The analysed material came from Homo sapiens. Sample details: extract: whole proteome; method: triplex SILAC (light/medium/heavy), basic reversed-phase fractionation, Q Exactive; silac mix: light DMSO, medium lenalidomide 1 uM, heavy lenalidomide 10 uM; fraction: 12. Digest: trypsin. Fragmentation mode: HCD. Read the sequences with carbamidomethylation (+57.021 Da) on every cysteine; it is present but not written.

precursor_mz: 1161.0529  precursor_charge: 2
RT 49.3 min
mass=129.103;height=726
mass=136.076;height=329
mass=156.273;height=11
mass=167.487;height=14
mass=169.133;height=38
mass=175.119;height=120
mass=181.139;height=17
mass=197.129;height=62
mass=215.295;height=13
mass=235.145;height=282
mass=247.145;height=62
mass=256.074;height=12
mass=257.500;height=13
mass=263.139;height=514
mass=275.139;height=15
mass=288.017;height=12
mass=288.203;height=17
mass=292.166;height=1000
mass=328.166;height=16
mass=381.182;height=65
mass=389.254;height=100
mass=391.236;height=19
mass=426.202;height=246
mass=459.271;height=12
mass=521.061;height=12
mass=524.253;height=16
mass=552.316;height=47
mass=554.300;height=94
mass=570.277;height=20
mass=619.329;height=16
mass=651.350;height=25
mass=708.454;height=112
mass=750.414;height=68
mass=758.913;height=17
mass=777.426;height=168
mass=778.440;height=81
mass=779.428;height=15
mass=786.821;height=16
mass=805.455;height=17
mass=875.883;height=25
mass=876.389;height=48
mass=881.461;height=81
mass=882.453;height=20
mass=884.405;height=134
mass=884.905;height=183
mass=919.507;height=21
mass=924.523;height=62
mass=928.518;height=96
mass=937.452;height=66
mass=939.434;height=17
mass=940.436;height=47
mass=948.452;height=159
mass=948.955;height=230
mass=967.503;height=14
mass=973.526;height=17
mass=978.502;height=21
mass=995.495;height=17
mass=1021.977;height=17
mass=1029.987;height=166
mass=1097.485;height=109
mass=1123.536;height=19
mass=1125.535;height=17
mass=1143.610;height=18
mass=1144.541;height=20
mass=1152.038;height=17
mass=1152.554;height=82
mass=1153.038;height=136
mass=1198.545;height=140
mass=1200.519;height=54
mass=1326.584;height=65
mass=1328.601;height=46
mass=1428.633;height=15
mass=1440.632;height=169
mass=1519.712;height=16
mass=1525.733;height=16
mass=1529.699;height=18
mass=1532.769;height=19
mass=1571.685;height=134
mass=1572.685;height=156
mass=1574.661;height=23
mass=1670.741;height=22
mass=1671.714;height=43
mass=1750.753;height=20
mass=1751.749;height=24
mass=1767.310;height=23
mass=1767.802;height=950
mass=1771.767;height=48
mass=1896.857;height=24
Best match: YVYKPVMNQTCCPQYTIR
Confidence in the match: very strong
Mods: only the fixed ones | Chemical formula: C102H157N27O29S3 | Error: +4.7 ppm | Bonds covered: 15 of 17 | Neutral mass: 2320.091 Da | Order not fixed by the main ion series: Y1-V2, P13-Q14
Fragment assignments: 292.166 internal-YK; 1767.802 y14; 263.139 b2; 136.076 immonium Y; 235.145 a2; 426.202 b3; 948.955 y15++ isotope; 884.905 y14++ isotope; 1440.632 y11; 777.426 y6; 1029.987 y16++; 948.452 y15++; 1572.685 y12 isotope; 1198.545 y9; 884.405 y14++; 1571.685 y12; 175.119 y1; 1097.485 y8; 389.254 y3; 554.300 b4; 1152.554 parent-NH3++; 881.461 b7; 750.414 b6; 937.452 y7; 1326.584 y10; 197.129 internal-PV; 876.389 b14-H2O++; 552.316 y4; 169.133 internal-PV-CO; 651.350 b5; 875.883 y14-NH3++; 1751.749 b14-H2O; 1670.741 y13; 1750.753 y14-NH3; 391.236 internal-VYK; 1152.038 parent-H2O++; 939.434 y15-H2O++; 995.495 b8; 288.203 y2; 967.503 a8